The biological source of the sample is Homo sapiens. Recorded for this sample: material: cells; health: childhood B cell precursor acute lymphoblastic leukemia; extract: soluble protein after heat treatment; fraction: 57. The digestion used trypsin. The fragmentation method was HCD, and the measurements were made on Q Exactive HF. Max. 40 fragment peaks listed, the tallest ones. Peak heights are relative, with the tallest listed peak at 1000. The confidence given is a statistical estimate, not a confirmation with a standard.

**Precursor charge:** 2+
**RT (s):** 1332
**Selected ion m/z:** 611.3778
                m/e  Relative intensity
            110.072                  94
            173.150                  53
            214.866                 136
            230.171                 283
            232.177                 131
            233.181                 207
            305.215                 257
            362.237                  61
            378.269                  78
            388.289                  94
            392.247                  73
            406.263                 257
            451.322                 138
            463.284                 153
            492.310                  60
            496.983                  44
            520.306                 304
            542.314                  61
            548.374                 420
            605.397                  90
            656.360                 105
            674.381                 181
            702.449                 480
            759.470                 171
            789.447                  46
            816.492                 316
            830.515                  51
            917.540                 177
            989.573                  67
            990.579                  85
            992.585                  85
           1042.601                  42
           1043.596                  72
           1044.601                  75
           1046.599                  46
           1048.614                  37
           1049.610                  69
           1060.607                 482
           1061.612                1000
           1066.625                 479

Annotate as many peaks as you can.
y1 +K(+304.21) 451.322
y2 +P 548.374
y3 +G 605.397
y4 +P 702.449
y5 +G 759.470
y6 +G 816.492
b1 +(+304.21)-T 406.263
b2 +G 463.284
b3 +G 520.306
b5 +PG 674.381
a1 378.269
a3 492.310
intact tag 305.215

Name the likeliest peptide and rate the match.
1. (+304.21)-TGGPGPK(+304.21) (prob. 99%)